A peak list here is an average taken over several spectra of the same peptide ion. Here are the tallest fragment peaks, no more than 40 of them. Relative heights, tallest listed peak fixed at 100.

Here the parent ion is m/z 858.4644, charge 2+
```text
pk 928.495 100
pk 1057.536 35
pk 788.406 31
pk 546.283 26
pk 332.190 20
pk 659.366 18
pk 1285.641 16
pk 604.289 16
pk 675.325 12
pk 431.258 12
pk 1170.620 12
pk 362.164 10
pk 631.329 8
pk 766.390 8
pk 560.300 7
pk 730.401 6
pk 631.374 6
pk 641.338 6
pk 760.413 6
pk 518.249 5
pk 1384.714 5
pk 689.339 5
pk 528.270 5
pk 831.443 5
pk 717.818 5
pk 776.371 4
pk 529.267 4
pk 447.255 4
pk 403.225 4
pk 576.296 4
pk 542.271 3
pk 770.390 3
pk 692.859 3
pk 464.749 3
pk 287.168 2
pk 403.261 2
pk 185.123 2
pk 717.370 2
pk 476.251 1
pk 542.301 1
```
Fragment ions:
403.225  y3
518.249  y4
631.329  y5
730.401  y6
831.443  y7
928.495  y8
464.749  y8^2
1057.536  y9
529.267  y9^2
1170.620  y10
1285.641  y11
1384.714  y12
692.859  y12^2
766.390  y13^2
185.123  b2
332.190  b3
431.258  b4
546.283  b5
659.366  b6
788.406  b7
528.270  b5-18
770.390  b7-18
403.261  a4
631.374  a6
760.413  a7
362.164  internal-FVD
Likeliest peptide: AIFVDLEPTVIDEVR
Est. probability: 75%
Lower-ranked matches: AIFVDLEPTVIN(+0.98)EVR (10%)

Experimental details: Organism of origin: Zea mays. Fragmentation was carried out by CID.